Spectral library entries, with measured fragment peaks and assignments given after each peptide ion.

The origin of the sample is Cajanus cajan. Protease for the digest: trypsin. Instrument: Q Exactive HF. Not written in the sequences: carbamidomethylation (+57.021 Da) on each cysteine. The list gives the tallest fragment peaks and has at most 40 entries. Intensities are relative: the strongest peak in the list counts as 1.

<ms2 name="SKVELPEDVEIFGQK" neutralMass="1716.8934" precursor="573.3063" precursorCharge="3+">
<mzs>479.261 721.388 557.330 592.346 332.193 342.129 898.450 935.485 136.076 227.103 539.319 147.113 670.287 229.119 498.292 216.135 187.108 703.377 820.459 315.167 444.248 258.144 307.142 344.145 130.086 199.107 201.123 315.202 297.192 333.155 240.134 599.249 197.128 1126.564 426.235 1064.527 215.139 704.366 570.240 529.334</mzs>
<intensities>1.00 0.95 0.84 0.70 0.68 0.65 0.58 0.41 0.37 0.30 0.28 0.27 0.25 0.25 0.24 0.23 0.22 0.22 0.22 0.20 0.20 0.20 0.18 0.18 0.18 0.17 0.17 0.16 0.15 0.15 0.15 0.15 0.14 0.14 0.14 0.14 0.13 0.13 0.13 0.13</intensities>
<assignment>"y(4)" "y(6)" "b(5)" "y(5)" "y(3)" "int PED" "b(8)" "y(8)" "" "int PE" "b(5)-H2O" "y(1)" "" "int VE" "" "b(2)" "" "y(6)-H2O" "y(7)" "y(3)-NH3" "b(4)" "y(2)-NH3" "" "int EDV" "y(1)-NH3" "b(2)-NH3" "int VE-CO" "b(3)" "b(3)-H2O" "int FGQ" "y(4)^2+" "" "" "b(10)" "b(4)-H2O" "y(9)" "" "y(6)-NH3" "int PEDVE" "a(5)"</assignment>
</ms2>
Match probability: 99%

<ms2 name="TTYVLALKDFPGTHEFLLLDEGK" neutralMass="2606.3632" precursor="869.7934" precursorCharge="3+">
<mzs>136.076 348.156 1455.745 778.400 707.354 130.086 204.134 641.341 333.177 898.930 366.166 934.522 465.235 674.373 592.313 315.167 898.427 1012.454 802.418 263.139 396.223 203.103 1200.615 155.082 728.880 408.188 235.143 782.827 147.113 448.206 980.510 175.119 437.239 185.093 258.090 1072.582 1005.555 178.511 761.046 302.583</mzs>
<intensities>1.00 0.44 0.43 0.37 0.27 0.27 0.25 0.16 0.15 0.15 0.15 0.14 0.13 0.13 0.13 0.13 0.12 0.12 0.12 0.12 0.12 0.11 0.11 0.10 0.10 0.10 0.10 0.10 0.10 0.10 0.10 0.10 0.10 0.09 0.09 0.09 0.09 0.09 0.09 0.09</intensities>
<assignment>"imm(Y)" "b(3)-H2O" "y(13)" "" "" "y(1)-NH3" "y(2)" "" "y(3)" "" "b(3)" "y(8)" "b(4)" "y(6)" "" "y(3)-H2O" "" "" "" "int YV" "" "b(2)" "y(10)" "int PG" "" "" "int YV-CO" "" "y(1)" "y(4)" "" "" "a(4)" "b(2)-H2O" "" "" "b(9)" "" "" ""</assignment>
</ms2>
Match probability: 99%

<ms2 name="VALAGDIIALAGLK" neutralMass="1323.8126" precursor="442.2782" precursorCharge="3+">
<mzs>572.377 157.134 302.551 388.255 185.129 501.341 685.462 317.218 171.113 313.187 527.284 357.176 778.609 143.118 355.234 398.277 244.093 1163.460 260.197 242.151 422.692 284.198 286.138 286.366</mzs>
<intensities>1.00 0.43 0.42 0.39 0.36 0.34 0.34 0.33 0.30 0.18 0.15 0.15 0.15 0.14 0.12 0.12 0.12 0.10 0.10 0.10 0.10 0.10 0.09 0.09</intensities>
<assignment>"y(6)" "int AL-CO" "" "y(4)" "int AL" "y(5)" "y(7)" "y(3)" "b(2)" "int ALAG" "b(6)" "int LAGD" "" "a(2)" "b(4)" "" "int AGD" "" "y(2)" "int LAG" "" "b(3)" "int GDI" ""</assignment>
</ms2>
Match probability: 99%

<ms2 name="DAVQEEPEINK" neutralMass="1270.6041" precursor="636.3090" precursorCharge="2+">
<mzs>600.335 222.903 187.071 969.451 261.155 159.076 858.420 227.102 175.119 374.239 136.076 286.140 302.554 228.134 838.440 711.369 968.468 484.738 986.473 147.113 627.402 130.087 340.186 226.119 729.375 583.307 1198.619 283.144 732.404 840.401 181.097 300.671 595.235 338.133 130.097 199.107 244.129</mzs>
<intensities>1.00 0.89 0.65 0.47 0.45 0.41 0.39 0.38 0.26 0.24 0.23 0.21 0.21 0.19 0.12 0.12 0.11 0.11 0.11 0.11 0.09 0.09 0.09 0.09 0.09 0.08 0.08 0.07 0.07 0.07 0.07 0.07 0.07 0.06 0.06 0.06 0.06</intensities>
<assignment>"y(5)" "" "b(2)" "y(8)-NH3" "y(2)" "a(2)" "y(7)" "int EP" "" "y(3)" "" "b(3)" "" "int VQ" "" "y(6)-H2O" "y(8)-H2O" "y(8)-H2O^2+" "y(8)" "y(1)" "" "y(1)-NH3" "int PEI" "" "y(6)" "y(5)-NH3" "" "" "" "" "" "y(5)^2+" "" "" "" "int EP-CO" "y(2)-NH3"</assignment>
</ms2>
Match probability: 99%

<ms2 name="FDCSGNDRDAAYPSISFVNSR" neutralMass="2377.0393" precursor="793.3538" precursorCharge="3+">
<mzs>1006.531 709.363 909.479 1209.460 136.076 1372.524 822.446 1344.523 1181.471 622.331 185.092 475.261 302.551 1110.428 175.119 947.360 978.464 167.081 1058.479 157.097 235.108 988.528 1082.430 1169.595 1062.390 376.193 1138.420 1116.492 989.517 147.113 934.948 503.770 950.400 133.043 183.149 298.176 263.102 779.401 891.468 280.164</mzs>
<intensities>1.00 0.65 0.42 0.38 0.36 0.32 0.25 0.25 0.21 0.19 0.18 0.14 0.13 0.13 0.12 0.12 0.11 0.11 0.10 0.10 0.10 0.10 0.09 0.09 0.09 0.08 0.08 0.07 0.07 0.05 0.05 0.04 0.04 0.04 0.04 0.04 0.04 0.04 0.03 0.03</intensities>
<assignment>"y(9)" "y(6)" "y(8)" "b(11)" "imm(Y)" "b(12)" "y(7)" "a(12)" "a(11)" "y(5)" "int PS" "y(4)" "" "a(10)" "y(1)" "" "y(18)^2+" "int PS-H2O" "y(19)^2+" "int PS-CO" "a(2)" "y(9)-H2O" "" "y(10)" "" "y(3)" "b(10)" "" "" "" "y(17)^2+" "y(9)^2+" "" "imm(C(cam))" "" "int PSI" "b(2)" "" "y(8)-H2O" "int PSI-H2O"</assignment>
</ms2>
Match probability: 99%